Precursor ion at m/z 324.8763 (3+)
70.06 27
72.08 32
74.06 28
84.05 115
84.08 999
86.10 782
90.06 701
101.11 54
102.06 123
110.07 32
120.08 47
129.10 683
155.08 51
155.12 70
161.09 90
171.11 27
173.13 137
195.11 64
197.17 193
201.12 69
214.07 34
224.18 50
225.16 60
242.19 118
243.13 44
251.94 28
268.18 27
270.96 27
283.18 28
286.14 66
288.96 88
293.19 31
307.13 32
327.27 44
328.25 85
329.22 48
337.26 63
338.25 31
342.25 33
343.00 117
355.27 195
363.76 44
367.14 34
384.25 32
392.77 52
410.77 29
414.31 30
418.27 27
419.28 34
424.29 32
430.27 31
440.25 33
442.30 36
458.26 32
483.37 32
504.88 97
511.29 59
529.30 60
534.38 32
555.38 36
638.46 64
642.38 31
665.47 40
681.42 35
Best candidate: KLIKSLEAA
Probability correct: 99%
Modifications: none | Formula: C44H81N11O13 | Bond coverage: 6 of 8 | Taxon: Homo sapiens | Precursor neutral mass: 971.607 Da
Identified fragments:
84.05: immonium E-H2O
84.08: immonium K-NH3
86.10: immonium L/I
90.06: y1
101.11: a1
102.06: immonium E
161.09: y2
224.18: b2-H2O
225.16: b2-NH3
242.19: b2
327.27: a3
329.22: internal IKS
337.26: b3-H2O
338.25: b3-NH3
342.25: b6++
355.27: b3
458.26: internal KSLE
483.37: b4
665.47: b6-H2O

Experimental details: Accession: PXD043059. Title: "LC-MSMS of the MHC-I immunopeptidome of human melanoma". Material from Homo sapiens was analysed. Conditions of this sample: extract: MHC class I immunoprecipitated peptides. These peptides were analyzed without prior protease digestion. Note that the instrument was orbitrap.